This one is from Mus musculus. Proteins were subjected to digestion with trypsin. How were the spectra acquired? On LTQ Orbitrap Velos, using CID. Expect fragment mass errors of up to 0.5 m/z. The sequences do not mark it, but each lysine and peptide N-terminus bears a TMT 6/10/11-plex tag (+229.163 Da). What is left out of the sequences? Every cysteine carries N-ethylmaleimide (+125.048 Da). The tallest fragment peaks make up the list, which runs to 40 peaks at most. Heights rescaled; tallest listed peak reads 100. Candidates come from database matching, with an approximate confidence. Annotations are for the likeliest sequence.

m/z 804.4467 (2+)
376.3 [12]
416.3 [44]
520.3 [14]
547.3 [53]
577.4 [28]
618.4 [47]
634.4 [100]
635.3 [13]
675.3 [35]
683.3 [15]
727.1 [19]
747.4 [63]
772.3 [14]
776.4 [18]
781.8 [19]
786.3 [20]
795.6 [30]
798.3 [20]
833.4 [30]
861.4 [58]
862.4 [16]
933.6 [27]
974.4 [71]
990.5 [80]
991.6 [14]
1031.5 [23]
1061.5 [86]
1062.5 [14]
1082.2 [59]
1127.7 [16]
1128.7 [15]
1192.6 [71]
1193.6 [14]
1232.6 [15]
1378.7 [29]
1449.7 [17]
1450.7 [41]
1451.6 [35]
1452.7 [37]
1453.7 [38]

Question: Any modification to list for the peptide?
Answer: Modifications to report: none.

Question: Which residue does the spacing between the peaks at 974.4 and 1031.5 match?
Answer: For a gap of 57.1, the match is glycine (G), with residue mass 57.0.

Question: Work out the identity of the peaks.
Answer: 376.3 y1 +K, 520.3 y3 +GS, 577.4 y4 +G, 634.4 y5 +G, 747.4 y6 +L, 933.6 y7 +W, 990.5 y8 +G, 1061.5 y9 +A, 1192.6 y10 +M, 416.3 b1 +W, 547.3 b2 +M, 618.4 b3 +A, 675.3 b4 +G, 861.4 b5 +W, 974.4 b6 +L, 1031.5 b7 +G, 1232.6 b10 +GGS, 795.6 precursor-H2O^2, 635.3 y5 13C, 862.4 b5 13C, 991.6 y8 13C, 1062.5 y9 13C, 1193.6 y10 13C

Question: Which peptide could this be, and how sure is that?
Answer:
#1 WMAGWLGGGSK [99%]

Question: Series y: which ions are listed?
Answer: y1, y3, y4, y5, y6, y7, y8, y9 and y10.

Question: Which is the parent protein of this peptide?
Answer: Thyroid hormone receptor interactor 11 (Trip11, B2RY51), residues 1828 to 1838.

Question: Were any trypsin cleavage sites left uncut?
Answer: No site was missed.

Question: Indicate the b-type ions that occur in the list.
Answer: b1, b2, b3, b4, b5, b6, b7 and b10.